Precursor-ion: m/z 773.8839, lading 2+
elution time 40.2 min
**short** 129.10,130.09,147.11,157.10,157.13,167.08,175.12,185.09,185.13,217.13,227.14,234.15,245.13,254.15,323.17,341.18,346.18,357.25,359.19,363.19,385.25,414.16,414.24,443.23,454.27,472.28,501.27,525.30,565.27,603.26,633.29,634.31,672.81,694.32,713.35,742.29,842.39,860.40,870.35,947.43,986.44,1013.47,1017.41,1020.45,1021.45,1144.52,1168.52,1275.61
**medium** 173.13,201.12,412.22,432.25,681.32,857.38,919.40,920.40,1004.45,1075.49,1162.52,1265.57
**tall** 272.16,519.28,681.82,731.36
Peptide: SLALSAGSEPN[Deamidated]SPTSK
Conf.: 0.99
Monoisotopic mass: 1545.7522 Da | Precursor error: +0.7 ppm | Residues the ladder does not order: S1-L2, P13-T14
What each peak is:
| m/z | ion |
|---|---|
| 147.11 | y(1) |
| 234.15 | y(2) |
| 432.25 | y(4) |
| 519.28 | y(5) |
| 634.31 | y(6) |
| 731.36 | y(7) |
| 860.40 | y(8) |
| 947.43 | y(9) |
| 1004.45 | y(10) |
| 1075.49 | y(11) |
| 1162.52 | y(12) |
| 1275.61 | y(13) |
| 201.12 | b(2) |
| 272.16 | b(3) |
| 385.25 | b(4) |
| 472.28 | b(5) |
| 129.10 | y(1)-18 |
| 130.09 | y(1)-17 |
| 414.24 | y(4)-18 |
| 501.27 | y(5)-18 |
| 713.35 | y(7)-18 |
| 842.39 | y(8)-18 |
| 986.44 | y(10)-18 |
| 1144.52 | y(12)-18 |
| 254.15 | b(3)-18 |
| 454.27 | b(5)-18 |
| 525.30 | b(6)-18 |
| 173.13 | a(2) |
| 357.25 | a(4) |
| 157.10 | int(SP-28) |
| 157.13 | int(LA-28) |
| 167.08 | int(SP-18) |
| 185.09 | int(SP) |
| 185.13 | int(LA) |

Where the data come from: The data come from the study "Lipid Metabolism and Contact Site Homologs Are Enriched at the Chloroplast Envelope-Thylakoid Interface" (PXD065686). Organism of origin: Lathyrus oleraceus. The sample: material: chloroplast membrane fraction; extract: sucrose gradient membrane fraction, in-gel tryptic digest. Cleaved with trypsin. The instrument was Orbitrap Eclipse.